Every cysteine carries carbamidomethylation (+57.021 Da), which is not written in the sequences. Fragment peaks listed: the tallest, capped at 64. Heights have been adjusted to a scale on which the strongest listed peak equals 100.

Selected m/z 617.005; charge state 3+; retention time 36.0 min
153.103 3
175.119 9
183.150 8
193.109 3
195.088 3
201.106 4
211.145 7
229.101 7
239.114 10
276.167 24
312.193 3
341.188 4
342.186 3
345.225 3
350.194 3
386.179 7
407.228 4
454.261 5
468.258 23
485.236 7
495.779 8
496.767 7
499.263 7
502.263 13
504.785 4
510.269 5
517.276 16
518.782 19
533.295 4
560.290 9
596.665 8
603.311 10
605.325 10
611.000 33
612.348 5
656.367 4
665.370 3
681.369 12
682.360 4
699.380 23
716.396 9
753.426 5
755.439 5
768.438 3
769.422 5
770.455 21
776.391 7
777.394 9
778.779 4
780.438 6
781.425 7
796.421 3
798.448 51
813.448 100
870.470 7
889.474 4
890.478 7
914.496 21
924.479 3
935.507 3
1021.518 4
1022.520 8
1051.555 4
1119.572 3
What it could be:
1. (carb)-RADIISVHTPLTPETR	strong
Mods: carbamylation on the N-terminus | Molecular formula: C79H133N25O26 | Backbone bonds with an ion: 12 of 15 | Species: Candidatus Nitrospira | Observed mass: 1847.993 Da
Identified fragments: {"y7+": 813.448, "b7+": 798.448, "parent-H2O+++": 611.000, "y2+": 276.167, "b6+": 699.380, "b8++": 468.258, "y8+": 914.496, "a7+": 770.455, "b9++": 518.782, "y9-H2O++": 517.276, "y4+": 502.263, "b6-H2O+": 681.369, "y5+": 603.311, "HT internal": 239.114, "y1+": 175.119, "y6+": 716.396, "PL-CO internal": 183.150, "b7-NH3+": 781.425, "b3+": 386.179, "b4+": 499.263, "y4-NH3+": 485.236, "PL internal": 211.145, "b7-H2O+": 780.438, "b5+": 612.348, "b9-NH3++": 510.269, "y9+": 1051.555, "b6-H2O++": 341.188, "b6-NH3+": 682.360, "y7++": 407.228, "b8+": 935.507, "TPL internal": 312.193, "y7-NH3+": 796.421, "b6++": 350.194, "b12-H2O++": 665.370}

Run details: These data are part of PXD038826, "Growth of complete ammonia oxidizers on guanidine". Taxonomy: Candidatus Nitrospira inopinata. Enzyme: trypsin. Spectra from Q Exactive HF, fragmentation method HCD.